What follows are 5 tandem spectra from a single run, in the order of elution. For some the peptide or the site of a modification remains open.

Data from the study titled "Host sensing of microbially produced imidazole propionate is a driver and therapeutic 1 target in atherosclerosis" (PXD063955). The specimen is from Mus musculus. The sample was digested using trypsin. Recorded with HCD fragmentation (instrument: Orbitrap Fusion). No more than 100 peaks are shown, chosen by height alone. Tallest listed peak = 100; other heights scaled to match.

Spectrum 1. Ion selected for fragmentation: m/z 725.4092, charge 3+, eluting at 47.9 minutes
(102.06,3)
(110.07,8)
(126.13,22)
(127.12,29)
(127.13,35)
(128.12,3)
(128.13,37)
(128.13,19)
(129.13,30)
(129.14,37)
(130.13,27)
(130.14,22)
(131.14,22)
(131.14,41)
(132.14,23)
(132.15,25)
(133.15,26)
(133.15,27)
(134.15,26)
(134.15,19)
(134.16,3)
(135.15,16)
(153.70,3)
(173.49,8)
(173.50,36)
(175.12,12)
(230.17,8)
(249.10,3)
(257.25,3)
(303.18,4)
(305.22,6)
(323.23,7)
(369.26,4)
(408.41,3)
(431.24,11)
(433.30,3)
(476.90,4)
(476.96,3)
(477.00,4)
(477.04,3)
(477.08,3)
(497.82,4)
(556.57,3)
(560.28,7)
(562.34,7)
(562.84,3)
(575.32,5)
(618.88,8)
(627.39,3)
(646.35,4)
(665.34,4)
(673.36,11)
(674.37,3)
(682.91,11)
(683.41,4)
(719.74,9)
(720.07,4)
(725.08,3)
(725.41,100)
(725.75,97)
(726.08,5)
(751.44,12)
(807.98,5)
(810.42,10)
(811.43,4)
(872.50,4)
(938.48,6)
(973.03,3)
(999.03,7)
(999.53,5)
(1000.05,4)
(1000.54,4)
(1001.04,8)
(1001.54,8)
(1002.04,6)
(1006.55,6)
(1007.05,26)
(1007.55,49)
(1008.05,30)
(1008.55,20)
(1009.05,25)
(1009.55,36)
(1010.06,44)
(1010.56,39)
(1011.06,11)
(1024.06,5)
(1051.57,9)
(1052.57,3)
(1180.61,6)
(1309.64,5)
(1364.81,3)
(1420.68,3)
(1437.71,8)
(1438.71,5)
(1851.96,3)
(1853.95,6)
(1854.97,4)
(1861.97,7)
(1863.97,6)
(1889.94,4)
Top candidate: [+304.2071]-K[+304.2071]QEELQHLEQQR - 0.99
Mods: a TMTpro tag on the N-terminus and a TMTpro tag on K1 | Calculated mass: 2173.2101 Da | Precursor error: -2.0 ppm | Protein match: Plectin (Plec, Q9QXS1) | Protein's organism: Mus musculus | Observed mass: 2173.206 Da
Peak labels:
  175.12 y(1)
  303.18 y(2)
  431.24 y(3)
  560.28 y(4)
  673.36 y(5)
  810.42 y(6)
  938.48 y(7)
  1051.57 y(8)
  1180.61 y(9)
  1309.64 y(10)
  1437.71 y(11)
  369.26 b(1)++
  433.30 b(2)++
  497.82 b(3)++
  562.34 b(4)++
  618.88 b(5)++
  1364.81 b(6)
  682.91 b(6)++
  751.44 b(7)++
  807.98 b(8)++
  872.50 b(9)++
  1420.68 y(11)-NH3
  719.74 prec-NH3+++
  725.41 prec+++
  102.06 Imm-E
  110.07 Imm-H
  305.22 whole tag
  126.13 reporter ion
  127.12 reporter ion
  127.13 reporter ion
  128.12 reporter ion
  128.13 reporter ion
  128.13 reporter ion
  129.13 reporter ion
  129.14 reporter ion
  130.13 reporter ion
  130.14 reporter ion
  131.14 reporter ion
  131.14 reporter ion
  132.14 reporter ion
  132.15 reporter ion
  133.15 reporter ion
  133.15 reporter ion
  134.15 reporter ion
  134.15 reporter ion
  134.16 reporter ion
  135.15 reporter ion
  562.84 b(4)++ 13C
  674.37 y(5) 13C
  683.41 b(6)++ 13C
  720.07 prec-NH3+++ 13C
  725.75 prec+++ 13C
  726.08 prec+++ 13C2
  811.43 y(6) 13C
  1052.57 y(8) 13C
  1438.71 y(11) 13C

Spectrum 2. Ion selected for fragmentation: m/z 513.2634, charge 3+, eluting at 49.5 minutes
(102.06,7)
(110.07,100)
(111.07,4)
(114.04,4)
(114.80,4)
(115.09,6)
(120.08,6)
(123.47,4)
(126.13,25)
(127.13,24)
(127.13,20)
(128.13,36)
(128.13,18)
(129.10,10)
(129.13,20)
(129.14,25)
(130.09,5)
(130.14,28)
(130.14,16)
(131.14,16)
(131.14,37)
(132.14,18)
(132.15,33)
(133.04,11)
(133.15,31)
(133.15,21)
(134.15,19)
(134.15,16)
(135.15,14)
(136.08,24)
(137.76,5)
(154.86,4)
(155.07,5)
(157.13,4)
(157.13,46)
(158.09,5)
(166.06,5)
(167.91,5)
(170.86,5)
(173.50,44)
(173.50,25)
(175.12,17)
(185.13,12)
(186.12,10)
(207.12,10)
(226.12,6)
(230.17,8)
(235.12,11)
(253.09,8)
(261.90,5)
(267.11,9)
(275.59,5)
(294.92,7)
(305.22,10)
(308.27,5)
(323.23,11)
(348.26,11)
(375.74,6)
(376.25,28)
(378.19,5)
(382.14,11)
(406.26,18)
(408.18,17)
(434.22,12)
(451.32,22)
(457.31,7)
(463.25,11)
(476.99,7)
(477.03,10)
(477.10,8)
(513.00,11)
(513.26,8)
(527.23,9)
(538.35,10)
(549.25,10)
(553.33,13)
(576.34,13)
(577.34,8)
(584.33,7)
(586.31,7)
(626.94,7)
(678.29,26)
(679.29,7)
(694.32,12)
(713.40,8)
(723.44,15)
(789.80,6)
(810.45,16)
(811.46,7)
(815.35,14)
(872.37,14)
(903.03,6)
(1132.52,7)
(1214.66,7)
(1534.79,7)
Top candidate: [+304.2071]-TFLGHEDC[+57.0215]VR - 0.99
Mods: a TMTpro tag on the N-terminus and carbamidomethylation on C8 | Calculated mass: 1536.7680 Da | Precursor error: +0.3 ppm | Protein match: Phospholipase A-2-activating protein (Plaa, P27612) | Protein's organism: Mus musculus | Observed mass: 1536.768 Da
Peak labels:
  175.12 y(1)
  434.22 y(3)
  549.25 y(4)
  678.29 y(5)
  815.35 y(6)
  408.18 y(6)++
  872.37 y(7)
  1132.52 y(9)
  406.26 b(1)
  553.33 b(2)
  723.44 b(4)
  158.09 y(1)-NH3
  513.26 prec+++
  382.14 internal HED
  102.06 Imm-E
  110.07 Imm-H
  120.08 Imm-F
  133.04 Imm-C(cam)
  305.22 whole tag
  126.13 reporter ion
  127.13 reporter ion
  127.13 reporter ion
  128.13 reporter ion
  128.13 reporter ion
  129.13 reporter ion
  129.14 reporter ion
  130.14 reporter ion
  130.14 reporter ion
  131.14 reporter ion
  131.14 reporter ion
  132.14 reporter ion
  132.15 reporter ion
  133.15 reporter ion
  133.15 reporter ion
  134.15 reporter ion
  134.15 reporter ion
  135.15 reporter ion
  111.07 Imm-H 13C
  679.29 y(5) 13C

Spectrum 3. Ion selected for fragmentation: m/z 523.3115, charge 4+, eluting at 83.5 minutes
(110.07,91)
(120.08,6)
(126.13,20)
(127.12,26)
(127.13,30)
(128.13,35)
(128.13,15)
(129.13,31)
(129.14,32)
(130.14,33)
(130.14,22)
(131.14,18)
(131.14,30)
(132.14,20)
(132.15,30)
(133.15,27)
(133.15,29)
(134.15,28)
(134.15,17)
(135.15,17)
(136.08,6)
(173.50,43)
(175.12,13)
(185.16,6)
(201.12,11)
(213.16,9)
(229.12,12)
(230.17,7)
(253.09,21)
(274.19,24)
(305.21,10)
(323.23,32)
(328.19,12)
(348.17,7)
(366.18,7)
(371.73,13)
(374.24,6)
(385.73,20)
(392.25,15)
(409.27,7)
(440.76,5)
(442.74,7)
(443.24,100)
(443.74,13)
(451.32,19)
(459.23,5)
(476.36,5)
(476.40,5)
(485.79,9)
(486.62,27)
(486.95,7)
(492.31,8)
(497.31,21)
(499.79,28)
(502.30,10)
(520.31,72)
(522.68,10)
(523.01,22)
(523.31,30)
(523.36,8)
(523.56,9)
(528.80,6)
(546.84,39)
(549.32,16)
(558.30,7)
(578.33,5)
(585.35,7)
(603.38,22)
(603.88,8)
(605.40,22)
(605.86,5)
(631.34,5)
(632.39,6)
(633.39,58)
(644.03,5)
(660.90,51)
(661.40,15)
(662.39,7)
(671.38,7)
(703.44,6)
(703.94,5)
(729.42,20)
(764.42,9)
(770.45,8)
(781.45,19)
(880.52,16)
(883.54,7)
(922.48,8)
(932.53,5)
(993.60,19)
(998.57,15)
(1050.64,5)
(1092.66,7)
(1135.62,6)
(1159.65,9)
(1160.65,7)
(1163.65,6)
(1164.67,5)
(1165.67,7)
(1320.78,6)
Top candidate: [+304.2071]-EHNSILETALAK[+304.2071]R - 0.80
Observed mass: 2089.217 Da
Peak labels:
  175.12 y(1)
  1092.66 y(7)
  546.84 y(7)++
  603.38 y(8)++
  703.44 y(10)++
  443.24 b(5)++
  998.57 b(6)
  499.79 b(6)++
  523.31 prec++++
  110.07 Imm-H
  305.21 whole tag
  126.13 reporter ion
  127.12 reporter ion
  127.13 reporter ion
  128.13 reporter ion
  128.13 reporter ion
  129.13 reporter ion
  129.14 reporter ion
  130.14 reporter ion
  130.14 reporter ion
  131.14 reporter ion
  131.14 reporter ion
  132.14 reporter ion
  132.15 reporter ion
  133.15 reporter ion
  133.15 reporter ion
  134.15 reporter ion
  134.15 reporter ion
  135.15 reporter ion
  443.74 b(5)++ 13C
  523.56 prec++++ 13C
  603.88 y(8)++ 13C
  703.94 y(10)++ 13C

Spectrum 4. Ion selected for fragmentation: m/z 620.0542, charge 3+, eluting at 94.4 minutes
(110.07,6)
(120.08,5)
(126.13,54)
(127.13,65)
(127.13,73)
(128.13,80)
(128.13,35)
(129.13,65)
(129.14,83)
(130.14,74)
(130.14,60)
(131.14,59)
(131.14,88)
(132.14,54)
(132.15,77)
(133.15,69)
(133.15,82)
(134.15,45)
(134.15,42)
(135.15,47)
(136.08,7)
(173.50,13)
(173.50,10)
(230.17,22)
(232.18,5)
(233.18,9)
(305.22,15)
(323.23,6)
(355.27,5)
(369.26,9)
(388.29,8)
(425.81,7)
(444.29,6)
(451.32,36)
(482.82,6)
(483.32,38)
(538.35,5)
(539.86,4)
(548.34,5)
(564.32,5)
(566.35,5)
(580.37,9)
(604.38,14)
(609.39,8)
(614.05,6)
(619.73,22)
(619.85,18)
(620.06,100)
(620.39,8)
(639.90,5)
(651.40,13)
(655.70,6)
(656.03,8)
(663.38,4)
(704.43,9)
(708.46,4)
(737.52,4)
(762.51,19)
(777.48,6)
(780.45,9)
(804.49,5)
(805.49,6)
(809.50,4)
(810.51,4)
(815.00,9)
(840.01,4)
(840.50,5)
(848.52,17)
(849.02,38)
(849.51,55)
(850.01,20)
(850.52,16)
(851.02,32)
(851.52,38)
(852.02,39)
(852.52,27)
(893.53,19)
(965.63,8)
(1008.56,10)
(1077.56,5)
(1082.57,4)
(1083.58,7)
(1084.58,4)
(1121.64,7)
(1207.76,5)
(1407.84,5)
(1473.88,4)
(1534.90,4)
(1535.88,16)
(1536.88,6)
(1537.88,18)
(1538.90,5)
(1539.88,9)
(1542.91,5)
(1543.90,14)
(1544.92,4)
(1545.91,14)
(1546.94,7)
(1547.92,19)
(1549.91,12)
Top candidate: [+304.2071]-K[+304.2071]IDLEAEK[+304.2071] - 0.99
Mods: a TMTpro tag on the N-terminus, a TMTpro tag on K1 and a TMTpro tag on K8 | Calculated mass: 1857.1393 Da | Precursor error: +0.8 ppm | Protein match: NHL repeat-containing protein 2 (Nhlrc2, Q8BZW8) | Protein's organism: Mus musculus | Observed mass: 1857.141 Da
Peak labels:
  451.32 y(1)
  580.37 y(2)
  651.40 y(3)
  780.45 y(4)
  893.53 y(5)
  1008.56 y(6)
  1121.64 y(7)
  737.52 b(1)
  369.26 b(1)++
  425.81 b(2)++
  965.63 b(3)
  483.32 b(3)++
  539.86 b(4)++
  1207.76 b(5)
  604.38 b(5)++
  639.90 b(6)++
  1407.84 b(7)
  704.43 b(7)++
  614.05 prec-H2O+++
  620.06 prec+++
  305.22 whole tag
  126.13 reporter ion
  127.13 reporter ion
  127.13 reporter ion
  128.13 reporter ion
  128.13 reporter ion
  129.13 reporter ion
  129.14 reporter ion
  130.14 reporter ion
  130.14 reporter ion
  131.14 reporter ion
  131.14 reporter ion
  132.14 reporter ion
  132.15 reporter ion
  133.15 reporter ion
  133.15 reporter ion
  134.15 reporter ion
  134.15 reporter ion
  135.15 reporter ion
  620.39 prec+++ 13C

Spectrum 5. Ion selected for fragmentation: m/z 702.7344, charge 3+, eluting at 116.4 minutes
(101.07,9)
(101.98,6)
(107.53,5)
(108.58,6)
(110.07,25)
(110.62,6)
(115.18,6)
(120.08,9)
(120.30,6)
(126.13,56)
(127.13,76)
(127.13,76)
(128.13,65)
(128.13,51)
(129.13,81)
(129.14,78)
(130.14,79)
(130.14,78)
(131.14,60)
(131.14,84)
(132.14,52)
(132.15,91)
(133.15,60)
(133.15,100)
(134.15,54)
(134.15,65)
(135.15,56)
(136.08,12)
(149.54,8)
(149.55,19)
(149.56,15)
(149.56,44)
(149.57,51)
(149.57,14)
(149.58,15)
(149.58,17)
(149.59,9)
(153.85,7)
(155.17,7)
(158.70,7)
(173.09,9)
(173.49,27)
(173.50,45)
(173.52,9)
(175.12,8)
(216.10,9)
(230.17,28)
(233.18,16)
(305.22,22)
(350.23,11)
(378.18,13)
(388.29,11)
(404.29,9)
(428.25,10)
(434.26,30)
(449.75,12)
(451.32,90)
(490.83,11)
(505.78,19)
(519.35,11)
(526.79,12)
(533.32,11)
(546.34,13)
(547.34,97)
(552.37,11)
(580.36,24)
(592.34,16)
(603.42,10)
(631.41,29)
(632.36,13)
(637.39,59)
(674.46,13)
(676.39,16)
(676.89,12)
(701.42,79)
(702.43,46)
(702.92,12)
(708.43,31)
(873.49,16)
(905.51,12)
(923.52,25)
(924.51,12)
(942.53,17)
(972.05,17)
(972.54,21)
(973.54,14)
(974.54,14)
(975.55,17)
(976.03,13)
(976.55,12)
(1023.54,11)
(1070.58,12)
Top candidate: [+304.2071]-ELPGPGSQLGGTAGEK[+304.2071] - 0.90
Mods: a TMTpro tag on the N-terminus and a TMTpro tag on K16 | Calculated mass: 2105.1614 Da | Precursor error: +9.5 ppm | Protein match: Translation initiation factor eIF2B subunit delta (Eif2b4, Q61749) | Protein's organism: Mus musculus | Observed mass: 2105.181 Da
Peak labels:
  451.32 y(1)
  580.36 y(2)
  637.39 y(3)
  708.43 y(4)
  923.52 y(7)
  434.26 b(1)
  547.34 b(2)
  942.53 b(7)
  1070.58 b(8)
  905.51 y(7)-H2O
  519.35 a(2)
  216.10 internal GGT
  101.07 Imm-Q
  305.22 whole tag
  126.13 reporter ion
  127.13 reporter ion
  127.13 reporter ion
  128.13 reporter ion
  128.13 reporter ion
  129.13 reporter ion
  129.14 reporter ion
  130.14 reporter ion
  130.14 reporter ion
  131.14 reporter ion
  131.14 reporter ion
  132.14 reporter ion
  132.15 reporter ion
  133.15 reporter ion
  133.15 reporter ion
  134.15 reporter ion
  134.15 reporter ion
  135.15 reporter ion
  924.51 y(7) 13C